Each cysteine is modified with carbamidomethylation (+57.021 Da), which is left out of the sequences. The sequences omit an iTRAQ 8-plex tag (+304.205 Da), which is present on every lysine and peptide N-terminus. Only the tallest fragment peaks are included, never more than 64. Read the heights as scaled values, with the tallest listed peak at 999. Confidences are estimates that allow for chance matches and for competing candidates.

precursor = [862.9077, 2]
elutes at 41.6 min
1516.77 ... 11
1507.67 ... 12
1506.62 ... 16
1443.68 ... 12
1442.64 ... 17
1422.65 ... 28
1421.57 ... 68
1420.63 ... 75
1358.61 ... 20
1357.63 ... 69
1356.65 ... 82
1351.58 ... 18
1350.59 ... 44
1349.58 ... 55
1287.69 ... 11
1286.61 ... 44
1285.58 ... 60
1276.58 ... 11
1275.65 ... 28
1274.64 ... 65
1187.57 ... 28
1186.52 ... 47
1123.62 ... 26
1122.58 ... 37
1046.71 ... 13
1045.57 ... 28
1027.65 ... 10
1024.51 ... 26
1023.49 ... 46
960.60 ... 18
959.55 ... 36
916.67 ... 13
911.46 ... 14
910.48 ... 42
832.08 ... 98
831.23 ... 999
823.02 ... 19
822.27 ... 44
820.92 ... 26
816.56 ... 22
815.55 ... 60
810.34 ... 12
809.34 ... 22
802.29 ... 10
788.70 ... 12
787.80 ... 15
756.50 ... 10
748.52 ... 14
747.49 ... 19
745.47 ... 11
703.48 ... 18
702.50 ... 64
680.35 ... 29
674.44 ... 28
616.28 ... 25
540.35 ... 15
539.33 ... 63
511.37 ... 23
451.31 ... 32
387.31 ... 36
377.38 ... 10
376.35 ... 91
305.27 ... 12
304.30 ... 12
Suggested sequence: AYYLTENDM[+15.9949]ER [0.99]
PTMs: oxidation on M9
Intensity explained: 31%
Cleavages seen: 7 of 10
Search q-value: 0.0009
Neutral mass: 1723.801 Da
Residues whose order the peaks leave open: N7-D8, M9-R11
Assigned peaks: {"376.35": "b1", "377.38": "b1 M+1", "451.31": "y3", "511.37": "a2", "539.33": "b2", "540.35": "b2 M+1", "674.44": "a3", "680.35": "y5", "702.50": "b3", "703.48": "b3 M+1", "809.34": "y6", "810.34": "y6 M+1", "815.55": "b4", "816.56": "b4 M+1", "910.48": "y7", "911.46": "y7 M+1", "1023.49": "y8", "1024.51": "y8 M+1", "1027.65": "b6-H2O", "1045.57": "b6", "1046.71": "b6 M+1", "1186.52": "y9", "1187.57": "y9 M+1", "1274.64": "b8", "1275.65": "b8 M+1", "1349.58": "y10", "1350.59": "y10 M+1"}

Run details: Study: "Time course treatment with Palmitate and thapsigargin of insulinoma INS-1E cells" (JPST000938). Origin (species): Rattus rattus. Sample details: material: INS-1E insulinoma cells; strain: INS-1E. Protease used: trypsin. How were the spectra acquired? On LTQ Orbitrap Velos, using CID. The fragment scans are low resolution (about ±0.5 m/z).